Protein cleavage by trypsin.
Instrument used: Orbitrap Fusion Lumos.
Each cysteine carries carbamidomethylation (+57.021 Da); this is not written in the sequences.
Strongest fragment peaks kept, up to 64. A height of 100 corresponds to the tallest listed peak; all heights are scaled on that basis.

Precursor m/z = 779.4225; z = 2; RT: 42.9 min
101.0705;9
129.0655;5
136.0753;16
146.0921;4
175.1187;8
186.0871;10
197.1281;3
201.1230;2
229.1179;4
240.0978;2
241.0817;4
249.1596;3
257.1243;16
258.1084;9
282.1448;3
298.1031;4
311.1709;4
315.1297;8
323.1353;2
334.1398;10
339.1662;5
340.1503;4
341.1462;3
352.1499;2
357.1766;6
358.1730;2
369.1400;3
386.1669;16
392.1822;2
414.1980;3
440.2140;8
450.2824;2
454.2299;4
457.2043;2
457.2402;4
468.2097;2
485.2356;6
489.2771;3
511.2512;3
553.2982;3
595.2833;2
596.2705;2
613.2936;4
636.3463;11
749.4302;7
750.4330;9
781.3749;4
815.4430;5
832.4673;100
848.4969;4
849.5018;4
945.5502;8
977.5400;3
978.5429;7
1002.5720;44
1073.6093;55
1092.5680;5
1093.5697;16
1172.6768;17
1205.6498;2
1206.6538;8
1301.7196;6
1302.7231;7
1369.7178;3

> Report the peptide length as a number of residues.
15 residues long.

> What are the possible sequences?
AGQEVAGIPVFNTVR (0.99)

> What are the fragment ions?
101.0705 a2; 129.0655 b2; 175.1187 y1; 186.0871 GQ internal; 197.1281 PV internal; 201.1230 TV internal; 229.1179 EV internal; 240.0978 b3-NH3; 257.1243 b3; 258.1084 QE internal; 315.1297 GQE internal; 339.1662 QEV-H2O internal; 357.1766 QEV internal; 358.1730 a4; 369.1400 b4-NH3; 386.1669 b4; 414.1980 GQEV internal; 457.2402 a5; 468.2097 b5-NH3; 485.2356 b5; 489.2771 y4; 595.2833 b7-H2O; 596.2705 b7-NH3; 613.2936 b7; 636.3463 y5; 815.4430 y7-NH3; 832.4673 y7; 945.5502 y8; 1002.5720 y9; 1073.6093 y10; 1172.6768 y11; 1301.7196 y12; 1302.7231 y12 isotope

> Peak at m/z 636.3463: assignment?
m/z 636.3463 is y5: the last 5 residues (FNTVR), charge 1+.